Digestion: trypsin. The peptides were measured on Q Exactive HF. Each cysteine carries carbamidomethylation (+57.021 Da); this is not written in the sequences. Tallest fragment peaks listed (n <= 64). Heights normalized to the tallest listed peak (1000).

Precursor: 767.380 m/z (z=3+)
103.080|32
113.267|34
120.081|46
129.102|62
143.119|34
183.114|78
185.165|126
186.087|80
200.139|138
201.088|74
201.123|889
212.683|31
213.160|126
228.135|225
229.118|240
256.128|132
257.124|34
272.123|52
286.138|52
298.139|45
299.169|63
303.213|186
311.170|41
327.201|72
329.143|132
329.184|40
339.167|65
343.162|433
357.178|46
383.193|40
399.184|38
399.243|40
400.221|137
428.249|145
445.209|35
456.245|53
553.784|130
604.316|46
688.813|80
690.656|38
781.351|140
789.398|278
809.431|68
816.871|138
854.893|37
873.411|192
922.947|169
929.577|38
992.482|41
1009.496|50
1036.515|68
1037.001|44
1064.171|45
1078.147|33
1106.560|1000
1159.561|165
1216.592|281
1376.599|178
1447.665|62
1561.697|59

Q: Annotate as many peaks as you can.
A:
303.213	y2 +RK
604.316	y4 +WD
789.398	y6 +GQ
1159.561	y9 +PCI
1216.592	y10 +G
688.813	y11^2 +C
1447.665	y12 +A
1561.697	y13 +N
781.351	y13^2
816.871	y14^2 +A
873.411	y15^2 +L
922.947	y16^2 +V
1036.515	y19^2 +GGI
229.118	b2 +DL
286.138	b3 +G
343.162	b4 +G
456.245	b5 +I
129.102	y1-H2O
201.123	a2
428.249	a5
185.165	internal-IV-CO
186.087	internal-AN
213.160	internal-IV
228.135	internal-LGG
257.124	internal-ANA
299.169	internal-LAN
327.201	internal-GGIV

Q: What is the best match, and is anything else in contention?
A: DLGGIVLANACGPCIGQWDRK
Estimated probability: 0.99

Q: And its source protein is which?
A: Aconitate hydratase, mitochondrial (ACO2, Q99798), residues 438 to 458.